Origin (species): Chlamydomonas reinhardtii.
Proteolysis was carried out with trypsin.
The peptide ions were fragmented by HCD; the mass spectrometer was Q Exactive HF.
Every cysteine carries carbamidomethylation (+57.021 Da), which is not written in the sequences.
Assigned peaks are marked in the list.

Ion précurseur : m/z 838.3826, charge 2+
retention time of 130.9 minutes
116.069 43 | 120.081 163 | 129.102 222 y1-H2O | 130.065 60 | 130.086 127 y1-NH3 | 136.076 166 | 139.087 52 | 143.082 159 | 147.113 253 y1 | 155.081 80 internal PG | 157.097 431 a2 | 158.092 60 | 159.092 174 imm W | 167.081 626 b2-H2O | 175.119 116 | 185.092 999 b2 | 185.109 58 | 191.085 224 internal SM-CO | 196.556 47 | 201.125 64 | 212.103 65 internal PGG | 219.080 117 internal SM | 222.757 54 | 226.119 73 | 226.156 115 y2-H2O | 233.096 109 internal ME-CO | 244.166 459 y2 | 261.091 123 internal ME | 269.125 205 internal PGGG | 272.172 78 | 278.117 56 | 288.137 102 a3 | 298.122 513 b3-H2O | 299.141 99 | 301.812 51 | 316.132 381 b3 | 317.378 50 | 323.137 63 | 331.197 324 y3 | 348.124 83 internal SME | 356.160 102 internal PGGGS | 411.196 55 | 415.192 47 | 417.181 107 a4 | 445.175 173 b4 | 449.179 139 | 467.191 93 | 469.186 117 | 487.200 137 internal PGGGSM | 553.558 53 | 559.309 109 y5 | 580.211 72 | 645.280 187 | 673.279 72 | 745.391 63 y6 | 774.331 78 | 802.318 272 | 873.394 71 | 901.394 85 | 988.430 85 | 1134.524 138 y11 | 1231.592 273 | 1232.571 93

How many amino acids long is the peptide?
16 residues long.

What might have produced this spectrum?
PSMEPGGGSMWEVSPK (almost certain)

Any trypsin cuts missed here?
No.